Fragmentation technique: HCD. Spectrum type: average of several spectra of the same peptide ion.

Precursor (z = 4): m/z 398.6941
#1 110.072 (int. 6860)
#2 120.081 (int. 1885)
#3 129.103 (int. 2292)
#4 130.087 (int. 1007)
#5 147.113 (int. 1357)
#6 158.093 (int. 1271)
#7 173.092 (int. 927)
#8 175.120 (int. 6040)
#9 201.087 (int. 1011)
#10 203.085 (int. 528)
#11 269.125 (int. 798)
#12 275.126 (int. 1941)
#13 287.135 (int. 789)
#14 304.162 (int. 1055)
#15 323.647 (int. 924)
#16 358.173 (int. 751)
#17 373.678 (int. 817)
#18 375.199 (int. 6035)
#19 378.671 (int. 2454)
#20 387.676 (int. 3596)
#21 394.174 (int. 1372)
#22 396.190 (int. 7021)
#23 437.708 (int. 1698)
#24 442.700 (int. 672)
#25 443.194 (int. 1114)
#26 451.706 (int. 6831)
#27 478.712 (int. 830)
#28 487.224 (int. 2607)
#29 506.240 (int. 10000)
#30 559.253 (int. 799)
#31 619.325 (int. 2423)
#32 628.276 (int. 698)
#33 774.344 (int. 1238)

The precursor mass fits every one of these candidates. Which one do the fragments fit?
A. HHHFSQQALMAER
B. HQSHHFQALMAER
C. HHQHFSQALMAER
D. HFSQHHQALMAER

Candidate A: HHHFSQQALMAER. Matched b and y ions per candidate: 12 for A, 9 for B, 10 for C and 9 for D.

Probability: 0.99
Ions assigned: 110.072 [imm(H)] | 120.081 [imm(F)] | 158.093 [y1-NH3+] | 173.092 [internal AE-CO] | 175.120 [y1+] | 201.087 [internal AE] | 203.085 [internal MA] | 275.126 [b2+] | 287.135 [y2-NH3+] | 304.162 [y2+] | 323.647 [b5++] | 358.173 [y3-NH3+] | 375.199 [y3+] | 378.671 [b6-H2O++] | 387.676 [b6++] | 394.174 [b3-H2O+] | 442.700 [b7-H2O++] | 443.194 [b7-NH3++] | 451.706 [b7++] | 478.712 [b8-NH3++] | 487.224 [b8++] | 506.240 [y4+] | 559.253 [b4+] | 619.325 [y5+] | 628.276 [b5-H2O+] | 774.344 [b6+]